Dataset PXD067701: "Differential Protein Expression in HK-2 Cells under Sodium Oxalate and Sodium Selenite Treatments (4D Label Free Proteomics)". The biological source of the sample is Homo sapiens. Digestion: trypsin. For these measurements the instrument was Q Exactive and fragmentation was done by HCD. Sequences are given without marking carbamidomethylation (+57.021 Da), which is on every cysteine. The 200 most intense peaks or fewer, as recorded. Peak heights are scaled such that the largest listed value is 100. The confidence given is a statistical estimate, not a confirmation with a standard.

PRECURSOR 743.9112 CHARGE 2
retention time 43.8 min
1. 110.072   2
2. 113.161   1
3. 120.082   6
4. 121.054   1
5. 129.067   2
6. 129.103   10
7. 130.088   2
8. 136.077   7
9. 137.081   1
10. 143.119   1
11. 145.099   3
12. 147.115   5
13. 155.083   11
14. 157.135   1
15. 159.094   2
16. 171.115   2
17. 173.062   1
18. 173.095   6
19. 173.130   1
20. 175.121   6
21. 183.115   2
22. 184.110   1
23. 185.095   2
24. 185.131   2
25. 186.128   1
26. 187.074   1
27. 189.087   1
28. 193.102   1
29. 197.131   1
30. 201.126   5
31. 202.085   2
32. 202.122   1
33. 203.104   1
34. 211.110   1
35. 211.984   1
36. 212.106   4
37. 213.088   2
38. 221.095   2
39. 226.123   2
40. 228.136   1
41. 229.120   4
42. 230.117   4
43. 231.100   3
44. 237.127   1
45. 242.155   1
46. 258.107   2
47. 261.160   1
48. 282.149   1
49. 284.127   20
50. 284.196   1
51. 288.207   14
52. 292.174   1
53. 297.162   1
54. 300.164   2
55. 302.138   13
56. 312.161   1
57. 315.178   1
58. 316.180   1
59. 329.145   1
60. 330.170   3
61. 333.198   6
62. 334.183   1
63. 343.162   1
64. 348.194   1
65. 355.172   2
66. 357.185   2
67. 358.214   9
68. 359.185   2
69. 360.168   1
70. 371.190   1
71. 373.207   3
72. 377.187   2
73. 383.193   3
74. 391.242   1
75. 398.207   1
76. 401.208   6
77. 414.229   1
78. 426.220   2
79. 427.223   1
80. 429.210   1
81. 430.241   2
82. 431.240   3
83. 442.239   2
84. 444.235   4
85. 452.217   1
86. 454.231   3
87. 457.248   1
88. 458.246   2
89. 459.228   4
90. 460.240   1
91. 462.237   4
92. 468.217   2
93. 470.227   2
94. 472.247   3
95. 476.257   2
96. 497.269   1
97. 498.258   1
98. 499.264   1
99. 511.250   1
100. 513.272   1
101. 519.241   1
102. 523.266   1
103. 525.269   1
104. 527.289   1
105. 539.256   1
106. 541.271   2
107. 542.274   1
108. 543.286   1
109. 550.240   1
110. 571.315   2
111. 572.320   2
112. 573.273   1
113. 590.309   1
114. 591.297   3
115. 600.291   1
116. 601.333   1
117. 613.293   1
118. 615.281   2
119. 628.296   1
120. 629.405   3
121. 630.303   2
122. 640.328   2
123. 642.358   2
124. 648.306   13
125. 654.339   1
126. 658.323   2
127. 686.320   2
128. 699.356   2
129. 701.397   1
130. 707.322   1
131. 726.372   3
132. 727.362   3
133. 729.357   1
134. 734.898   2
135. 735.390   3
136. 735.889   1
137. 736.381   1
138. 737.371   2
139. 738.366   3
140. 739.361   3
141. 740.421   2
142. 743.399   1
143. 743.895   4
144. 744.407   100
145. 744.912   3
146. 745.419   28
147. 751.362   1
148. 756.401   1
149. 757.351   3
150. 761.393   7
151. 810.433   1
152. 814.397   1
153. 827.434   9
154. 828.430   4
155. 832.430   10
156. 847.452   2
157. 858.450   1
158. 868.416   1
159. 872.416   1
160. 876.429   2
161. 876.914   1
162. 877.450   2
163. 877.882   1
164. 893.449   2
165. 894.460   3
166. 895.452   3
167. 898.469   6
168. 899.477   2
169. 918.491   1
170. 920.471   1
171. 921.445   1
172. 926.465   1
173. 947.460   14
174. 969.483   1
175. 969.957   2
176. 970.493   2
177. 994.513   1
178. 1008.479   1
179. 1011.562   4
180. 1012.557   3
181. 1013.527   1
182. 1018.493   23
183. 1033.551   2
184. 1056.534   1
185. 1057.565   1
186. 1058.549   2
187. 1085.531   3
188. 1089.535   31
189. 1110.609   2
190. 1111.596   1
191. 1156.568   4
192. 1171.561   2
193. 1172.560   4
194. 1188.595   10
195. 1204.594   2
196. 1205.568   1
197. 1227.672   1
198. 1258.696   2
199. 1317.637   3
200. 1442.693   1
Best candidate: QTFVLAPEGSVPNK (secure, 99%)
PTMs: none
Calculated monoisotopic mass: 1485.7827 Da
Precursor error: +16.9 ppm
Share of listed intensity explained: 14%
Protein: Ras GTPase-activating protein-binding protein 2 (G3BP2, Q9UN86)
Position in protein: 110-123
Peptide ends: one end was not made by the enzyme
Fragment annotation: y(1)-H2O = 129.103, y(8) = 827.434, y(3) = 358.214, Imm-F = 120.082, y(9) = 898.469, y(1) = 147.115, y(10) = 1011.562, b(4)-NH3 = 459.228, b(2) = 230.117, b(2)-H2O = 212.106, y(10) isotope = 1012.557, p-NH3++ = 735.390, y(9) isotope = 899.477, b(2)-NH3 = 213.088, p-H2O++ = 734.898, b(3) = 377.187, y(1)-NH3 = 130.088, y(7)-NH3++ = 357.185, b(4)-H2O = 458.246, b(5)-NH3 = 572.320, b(4) = 476.257, b(6)-H2O = 642.358, b(11)-H2O = 1111.596, b(9)-NH3 = 926.465, p-NH3++ isotope = 735.889, y(8)++ = 414.229, y(6) = 601.333, y(5)-NH3 = 527.289, y(2) = 261.160, a(2) = 202.122